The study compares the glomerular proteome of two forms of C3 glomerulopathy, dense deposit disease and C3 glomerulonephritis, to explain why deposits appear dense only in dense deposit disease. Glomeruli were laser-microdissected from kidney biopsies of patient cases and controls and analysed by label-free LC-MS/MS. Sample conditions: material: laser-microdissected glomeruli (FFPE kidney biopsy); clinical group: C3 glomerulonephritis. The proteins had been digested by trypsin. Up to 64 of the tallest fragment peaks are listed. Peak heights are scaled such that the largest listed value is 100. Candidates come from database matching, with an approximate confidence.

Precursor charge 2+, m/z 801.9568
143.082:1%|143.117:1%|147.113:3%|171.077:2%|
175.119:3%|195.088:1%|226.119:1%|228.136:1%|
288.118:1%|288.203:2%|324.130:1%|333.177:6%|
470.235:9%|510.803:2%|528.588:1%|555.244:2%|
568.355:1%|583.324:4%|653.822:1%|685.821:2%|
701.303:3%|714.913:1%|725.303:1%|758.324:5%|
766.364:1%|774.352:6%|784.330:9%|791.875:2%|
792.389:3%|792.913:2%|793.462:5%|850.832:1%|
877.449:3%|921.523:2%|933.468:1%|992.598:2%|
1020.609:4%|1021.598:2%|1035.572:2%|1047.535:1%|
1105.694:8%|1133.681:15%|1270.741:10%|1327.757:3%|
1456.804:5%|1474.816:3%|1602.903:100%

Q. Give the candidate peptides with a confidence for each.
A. GLLRQPQQVIHGEK - 0.99

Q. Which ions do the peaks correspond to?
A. 143.117 is a2 | 147.113 is y1 | 324.130 is HGE internal | 333.177 is y3 | 470.235 is y4 | 510.803 is b9++ | 568.355 is b5 | 583.324 is y5 | 793.462 is b7 | 921.523 is b8 | 992.598 is a9 | 1020.609 is b9 | 1035.572 is y9 | 1133.681 is b10 | 1270.741 is b11 | 1327.757 is b12 | 1456.804 is b13 | 1602.903 is p

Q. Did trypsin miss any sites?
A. 1, after R4.

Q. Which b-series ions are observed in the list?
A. b5, b7, b8, b9, b10, b11, b12 and b13.

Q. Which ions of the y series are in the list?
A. y1, y3, y4, y5 and y9.